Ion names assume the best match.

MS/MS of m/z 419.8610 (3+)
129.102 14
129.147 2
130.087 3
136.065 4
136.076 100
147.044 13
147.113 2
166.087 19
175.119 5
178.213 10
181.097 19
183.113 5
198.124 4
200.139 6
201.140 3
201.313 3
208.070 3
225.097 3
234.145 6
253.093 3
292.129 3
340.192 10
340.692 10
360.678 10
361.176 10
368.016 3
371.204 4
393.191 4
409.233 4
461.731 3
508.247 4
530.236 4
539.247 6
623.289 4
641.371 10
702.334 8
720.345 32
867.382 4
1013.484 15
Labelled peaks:
- 129.102: y1-H2O
- 130.087: y1-NH3
- 136.076: imm. Y
- 147.113: y1
- 225.097: internal-HS
- 234.145: y2
- 253.093: internal-HD
- 292.129: b2
- 360.678: y6^2
- 371.204: y3
- 539.247: y9-NH3^2
- 623.289: y5
- 702.334: y6-H2O
- 720.345: y6
- 867.382: y7
Candidate sequences: {"YQVM(ox)PHDHSK": "99%"}
Elemental formula: C54H80N16O17S; Theoretical neutral mass: 1256.5608 Da; Error: +0.3 ppm; Bond coverage: 7 of 9; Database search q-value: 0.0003; Organism: Trichoplusia ni; Observed mass: 1256.561 Da; Residues the ladder does not order: Y1-Q2, H6-D7

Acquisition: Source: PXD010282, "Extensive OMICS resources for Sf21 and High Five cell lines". Organisms in this study: Spodoptera frugiperda and Trichoplusia ni. Experimental condition: strain: High Five; material: cells; extract: tryptic peptides, high pH reversed-phase prefractionated; method: MaxQuant Andromeda peak list, HCD FTMS. Proteins were subjected to digestion with trypsin. The software merged each recognised isotope cluster into one peak at charge 1.